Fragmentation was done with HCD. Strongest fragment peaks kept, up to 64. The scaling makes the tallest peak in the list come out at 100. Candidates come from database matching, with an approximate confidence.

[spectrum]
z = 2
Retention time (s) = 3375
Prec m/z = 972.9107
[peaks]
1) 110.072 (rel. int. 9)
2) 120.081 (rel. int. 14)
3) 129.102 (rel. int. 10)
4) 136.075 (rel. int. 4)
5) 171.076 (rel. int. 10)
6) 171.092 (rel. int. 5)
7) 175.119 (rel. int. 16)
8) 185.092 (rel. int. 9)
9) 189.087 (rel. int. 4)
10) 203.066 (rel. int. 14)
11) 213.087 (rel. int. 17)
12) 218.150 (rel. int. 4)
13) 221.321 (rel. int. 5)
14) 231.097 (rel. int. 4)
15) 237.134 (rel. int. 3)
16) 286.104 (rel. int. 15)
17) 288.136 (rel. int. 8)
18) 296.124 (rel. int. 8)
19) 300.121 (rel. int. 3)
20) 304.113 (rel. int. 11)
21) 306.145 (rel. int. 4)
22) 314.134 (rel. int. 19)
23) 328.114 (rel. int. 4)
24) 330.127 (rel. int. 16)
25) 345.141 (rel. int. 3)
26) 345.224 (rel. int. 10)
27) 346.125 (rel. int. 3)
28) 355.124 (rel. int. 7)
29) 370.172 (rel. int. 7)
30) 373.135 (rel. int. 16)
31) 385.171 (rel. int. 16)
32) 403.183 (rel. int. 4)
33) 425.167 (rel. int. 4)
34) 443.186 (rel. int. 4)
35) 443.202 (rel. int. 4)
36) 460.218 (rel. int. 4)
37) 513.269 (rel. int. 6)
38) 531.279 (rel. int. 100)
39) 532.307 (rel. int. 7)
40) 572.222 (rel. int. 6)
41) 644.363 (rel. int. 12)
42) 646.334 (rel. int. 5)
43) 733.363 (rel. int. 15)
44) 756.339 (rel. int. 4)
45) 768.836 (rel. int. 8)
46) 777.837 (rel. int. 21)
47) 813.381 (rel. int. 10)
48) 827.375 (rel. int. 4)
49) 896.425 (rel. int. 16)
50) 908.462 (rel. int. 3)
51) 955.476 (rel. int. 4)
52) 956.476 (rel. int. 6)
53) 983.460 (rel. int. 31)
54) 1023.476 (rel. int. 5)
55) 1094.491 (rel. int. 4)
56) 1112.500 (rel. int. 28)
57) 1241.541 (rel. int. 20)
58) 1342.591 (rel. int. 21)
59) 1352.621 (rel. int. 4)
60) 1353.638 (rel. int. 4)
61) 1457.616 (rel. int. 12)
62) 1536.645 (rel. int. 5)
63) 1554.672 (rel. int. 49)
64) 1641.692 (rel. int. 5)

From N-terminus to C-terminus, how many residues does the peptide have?
It has 17 residues.

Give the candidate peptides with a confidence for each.
SDTSPDTEESYSDWGLR (confidence 0.99)

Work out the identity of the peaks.
1554.672 = y13 | 983.460 = y8 | 1112.500 = y9 | 1342.591 = y11 | 777.837 = y13^2 | 1241.541 = y10 | 314.134 = internal PDT | 213.087 = internal PD | 373.135 = b4-H2O | 175.119 = y1 | 896.425 = y7 | 733.363 = y6 | 286.104 = b3-H2O | 203.066 = b2 | 1457.616 = y12 | 304.113 = b3 | 171.076 = internal TS-H2O | 345.224 = y3 | 185.092 = internal SP | 296.124 = internal PDT-H2O | 768.836 = y13-H2O^2 | 572.222 = internal PDTEE | 646.334 = y5 | 1641.692 = y14 | 328.114 = internal DTE-H2O | 136.075 = immonium Y | 1094.491 = y9-H2O | 231.097 = internal TE | 189.087 = internal TS | 346.125 = internal DTE | 300.121 = internal SPD

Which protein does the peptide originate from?
Group XIIB secretory phospholipase A2-like protein (PLA2G12B, Q9BX93), residues 21 to 37.